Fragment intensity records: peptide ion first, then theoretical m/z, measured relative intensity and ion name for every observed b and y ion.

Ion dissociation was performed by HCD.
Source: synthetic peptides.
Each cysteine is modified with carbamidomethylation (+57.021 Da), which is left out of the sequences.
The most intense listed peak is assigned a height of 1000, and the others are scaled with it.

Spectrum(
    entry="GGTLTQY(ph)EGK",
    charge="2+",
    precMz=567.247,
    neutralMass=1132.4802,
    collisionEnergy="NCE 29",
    peak_mz=np.array([147.113, 204.134, 216.098, 329.182, 333.177, 403.160, 430.230, 459.702, 510.226, 576.207, 704.265, 805.313, 918.397, 1019.445]),
    intensity=np.array([40, 100, 240, 40, 40, 50, 30, 60, 20, 220, 190, 1000, 160, 10]),
    ann=["y1", "y2", "b3", "b4", "y3", "y6++", "b5", "y7++", "y8++", "y4", "y5", "y6", "y7", "y8"]
)

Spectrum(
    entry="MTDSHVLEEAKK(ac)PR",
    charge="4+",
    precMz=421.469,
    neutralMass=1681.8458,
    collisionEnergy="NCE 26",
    peak_mz=np.array([175.119, 272.172, 285.690, 321.208, 385.730, 416.907, 442.277, 445.917, 450.251, 484.260, 506.793, 517.942, 556.327, 570.372, 624.857, 641.409, 668.373, 725.886, 770.452, 899.495]),
    intensity=np.array([20, 80, 30, 240, 20, 140, 110, 280, 60, 280, 170, 1000, 180, 70, 80, 60, 150, 20, 40, 20]),
    ann=["y1", "y2", "y4++", "y5++", "y6++", "y10+++", "y3", "y11+++", "y7++", "y12+++", "y8++", "y13+++", "y9++", "y4", "y10++", "y5", "y11++", "y12++", "y6", "y7"]
)

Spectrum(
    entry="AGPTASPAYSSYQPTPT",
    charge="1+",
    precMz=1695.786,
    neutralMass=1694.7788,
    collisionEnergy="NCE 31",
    peak_mz=np.array([217.118, 226.119, 318.166, 327.166, 398.203, 415.219, 485.235, 543.277, 582.288, 653.325, 816.389, 903.421, 990.453, 1153.516, 1211.558, 1281.575, 1479.675, 1567.728]),
    intensity=np.array([950, 100, 170, 330, 170, 710, 510, 340, 230, 480, 1000, 590, 230, 640, 530, 990, 150, 110]),
    ann=["y2", "b3", "y3", "b4", "b5", "y4", "b6", "y5", "b7", "b8", "b9", "b10", "b11", "b12", "y11", "b13", "b15", "y15"]
)

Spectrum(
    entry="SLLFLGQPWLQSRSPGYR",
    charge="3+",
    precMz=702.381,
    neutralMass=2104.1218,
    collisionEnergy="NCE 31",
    peak_mz=np.array([175.119, 201.123, 314.207, 461.276, 492.257, 574.360, 579.289, 625.325, 673.852, 737.881, 766.392, 822.422, 822.934, 896.468, 953.010]),
    intensity=np.array([40, 320, 250, 70, 20, 20, 10, 20, 450, 110, 1000, 10, 650, 660, 260]),
    ann=["y1", "b2", "b3", "b4", "y4", "b5", "y5", "y10++", "y11++", "y12++", "y13++", "y7", "y14++", "y15++", "y16++"]
)

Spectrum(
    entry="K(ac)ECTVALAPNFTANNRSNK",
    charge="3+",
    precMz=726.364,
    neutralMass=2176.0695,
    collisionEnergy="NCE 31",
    peak_mz=np.array([147.113, 300.155, 366.173, 402.210, 422.715, 452.733, 460.186, 526.268, 561.234, 618.332, 631.815, 660.302, 667.334, 723.876, 731.339, 732.375, 759.395, 803.412, 808.929, 844.423, 859.453, 904.460, 915.460, 939.468, 1003.989, 1051.528, 1165.571, 1262.624, 1333.661]),
    intensity=np.array([120, 480, 40, 30, 30, 40, 210, 40, 50, 40, 1000, 50, 360, 160, 120, 130, 330, 230, 160, 40, 170, 280, 40, 220, 50, 170, 110, 860, 250]),
    ann=["y1", "b2", "b6++", "y7++", "b7++", "y8++", "b3", "y9++", "b4", "y5", "y11++", "b5", "y12++", "y13++", "b6", "y6", "y14++", "y7", "y15++", "b7", "y16++", "y8", "b8", "y17++", "y18++", "y9", "y10", "y11", "y12"]
)

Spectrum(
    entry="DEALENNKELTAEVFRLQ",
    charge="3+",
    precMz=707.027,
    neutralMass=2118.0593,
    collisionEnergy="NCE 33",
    peak_mz=np.array([147.076, 245.077, 260.160, 316.114, 331.703, 416.262, 429.198, 457.714, 522.236, 558.241, 563.330, 603.330, 629.302, 662.398, 667.377, 724.399, 781.420, 786.326, 791.441, 845.942, 862.478, 902.484, 930.460, 938.002, 963.526, 987.002, 1043.464, 1076.610, 1156.548, 1205.652]),
    intensity=np.array([210, 1000, 40, 620, 10, 80, 90, 10, 30, 30, 380, 20, 40, 340, 30, 20, 50, 20, 340, 70, 260, 70, 40, 70, 220, 10, 100, 70, 40, 60]),
    ann=["y1", "b2", "y2", "b3", "y5++", "y3", "b4", "b8++", "b9++", "b5", "y4", "y10++", "b11++", "y5", "y11++", "y12++", "y13++", "b7", "y6", "y14++", "y7", "y15++", "b16++", "y16++", "y8", "b17++", "b9", "y9", "b10", "y10"]
)

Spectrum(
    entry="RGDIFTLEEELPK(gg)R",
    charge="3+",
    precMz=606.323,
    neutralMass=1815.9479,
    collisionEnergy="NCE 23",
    peak_mz=np.array([175.119, 257.658, 314.200, 345.682, 378.722, 402.224, 417.257, 442.241, 443.243, 466.745, 507.764, 514.310, 531.267, 564.306, 589.309, 595.788, 614.830, 627.394, 652.330, 690.357, 756.436, 803.441, 821.925, 885.479, 932.484, 1014.521, 1061.526, 1127.605, 1190.569, 1303.653]),
    intensity=np.array([40, 170, 80, 40, 20, 50, 20, 40, 60, 150, 60, 1000, 180, 40, 120, 260, 10, 260, 50, 270, 230, 280, 10, 210, 200, 120, 90, 10, 200, 50]),
    ann=["y1", "y3++", "y4++", "b6++", "y5++", "b7++", "y2", "b4", "y6++", "b8++", "y7++", "y3", "b9++", "y8++", "b5", "b10++", "y9++", "y4", "b11++", "b6", "y5", "b7", "b13++", "y6", "b8", "y7", "b9", "y8", "b10", "b11"]
)

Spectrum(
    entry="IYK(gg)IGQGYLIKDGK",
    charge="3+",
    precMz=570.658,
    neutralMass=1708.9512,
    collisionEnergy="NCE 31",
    peak_mz=np.array([147.113, 204.134, 277.155, 280.674, 319.161, 337.216, 345.203, 418.747, 437.743, 447.256, 511.287, 519.293, 539.798, 560.340, 596.340, 632.377, 673.424, 689.398, 696.406, 717.409, 753.919, 798.941, 817.457, 836.488, 874.478, 893.509, 1021.568, 1037.542, 1078.589, 1150.625, 1191.673]),
    intensity=np.array([100, 550, 210, 20, 310, 80, 20, 50, 20, 550, 60, 490, 360, 550, 510, 110, 470, 120, 30, 1000, 90, 640, 50, 110, 130, 380, 40, 70, 360, 70, 150]),
    ann=["y1", "y2", "b2", "y5++", "y3", "y6++", "b5++", "y7++", "b7++", "y4", "y9++", "b3", "y10++", "y5", "y11++", "b4", "y6", "b5", "b11++", "y12++", "b12++", "y13++", "b6", "y7", "b7", "y8", "y9", "b8", "y10", "b9", "y11"]
)

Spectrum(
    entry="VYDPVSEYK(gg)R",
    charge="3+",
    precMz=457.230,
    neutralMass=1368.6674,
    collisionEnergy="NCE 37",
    peak_mz=np.array([175.119, 263.139, 378.166, 417.257, 448.235, 496.762, 580.320, 709.363, 796.395, 895.463, 992.516]),
    intensity=np.array([390, 50, 90, 1000, 10, 30, 150, 80, 380, 90, 50]),
    ann=["y1", "b2", "b3", "y2", "y6++", "y7++", "y3", "y4", "y5", "y6", "y7"]
)

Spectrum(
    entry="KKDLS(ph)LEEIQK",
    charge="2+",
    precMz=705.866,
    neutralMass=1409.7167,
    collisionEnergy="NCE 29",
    peak_mz=np.array([147.113, 257.197, 275.171, 372.224, 388.255, 485.308, 512.242, 517.298, 632.813, 641.818, 646.341, 759.425, 894.433, 1023.476, 1136.560, 1154.534]),
    intensity=np.array([1000, 600, 740, 460, 640, 300, 260, 980, 280, 940, 320, 520, 360, 500, 560, 740]),
    ann=["y1", "b2", "y2", "b3", "y3", "b4", "b8++", "y4", "b10++", "y10++", "y5", "y6", "b7", "b8", "b9", "y9"]
)

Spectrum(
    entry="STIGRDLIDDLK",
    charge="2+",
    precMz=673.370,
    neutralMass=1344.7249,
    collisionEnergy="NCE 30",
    peak_mz=np.array([147.113, 189.087, 260.197, 375.224, 490.251, 579.330, 630.321, 743.405, 856.489, 971.516, 1086.543, 1199.627]),
    intensity=np.array([455, 45, 727, 227, 91, 45, 45, 91, 91, 318, 1000, 273]),
    ann=["y1", "b2", "y2", "y3", "y4", "y10++", "b6", "b7", "b8", "b9", "b10", "b11"]
)

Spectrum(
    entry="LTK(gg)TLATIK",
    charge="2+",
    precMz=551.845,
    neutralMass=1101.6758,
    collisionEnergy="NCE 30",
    peak_mz=np.array([147.113, 215.139, 260.197, 361.245, 432.282, 444.779, 457.277, 495.303, 545.366, 558.325, 646.413, 671.409, 742.446, 843.493, 888.551, 989.599]),
    intensity=np.array([380, 300, 110, 170, 190, 400, 120, 1000, 210, 70, 740, 30, 90, 100, 690, 310]),
    ann=["y1", "b2", "y2", "y3", "y4", "y7++", "b3", "y8++", "y5", "b4", "y6", "b5", "b6", "b7", "y7", "y8"]
)

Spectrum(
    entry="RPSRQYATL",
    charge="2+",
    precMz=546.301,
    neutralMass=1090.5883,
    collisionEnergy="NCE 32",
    peak_mz=np.array([132.102, 233.150, 249.151, 254.161, 313.180, 341.193, 394.712, 430.230, 467.250, 468.251, 480.754, 497.294, 838.442, 935.495]),
    intensity=np.array([130, 420, 70, 60, 200, 30, 70, 130, 80, 120, 360, 100, 90, 1000]),
    ann=["y1", "y2", "b4++", "b2", "b5++", "b3", "b6++", "b7++", "y4", "y8++", "b8++", "b4", "y7", "y8"]
)